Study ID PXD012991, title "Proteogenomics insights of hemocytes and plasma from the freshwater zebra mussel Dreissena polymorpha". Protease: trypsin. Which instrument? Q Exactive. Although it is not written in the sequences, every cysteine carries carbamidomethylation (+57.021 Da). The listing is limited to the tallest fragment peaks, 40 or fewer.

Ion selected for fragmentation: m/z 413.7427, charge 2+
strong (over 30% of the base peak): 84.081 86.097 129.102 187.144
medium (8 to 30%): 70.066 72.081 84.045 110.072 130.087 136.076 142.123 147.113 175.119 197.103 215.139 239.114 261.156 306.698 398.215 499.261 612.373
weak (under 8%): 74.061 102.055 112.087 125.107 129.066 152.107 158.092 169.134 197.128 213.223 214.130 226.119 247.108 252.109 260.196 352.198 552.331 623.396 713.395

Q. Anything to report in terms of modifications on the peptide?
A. No.

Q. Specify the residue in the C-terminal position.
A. Residue: lysine (K).

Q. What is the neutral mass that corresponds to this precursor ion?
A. The neutral mass is 825.471 Da, from (m/z − 1.00728) × 2.

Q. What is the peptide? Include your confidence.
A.
1. LTLTHNK - firm

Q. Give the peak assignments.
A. imm(L/I) 86.097 | y1-H2O 129.102 | a2 187.144 | imm(K-NH3) 84.081 | imm(H) 110.072 | y4 499.261 | y2 261.156 | y3 398.215 | b2 215.139 | y1 147.113 | y1-NH3 130.087 | int TH 239.114 | b2-H2O 197.128 | int HN 252.109 | y6 713.395 | imm(T) 74.061 | int LTH 352.198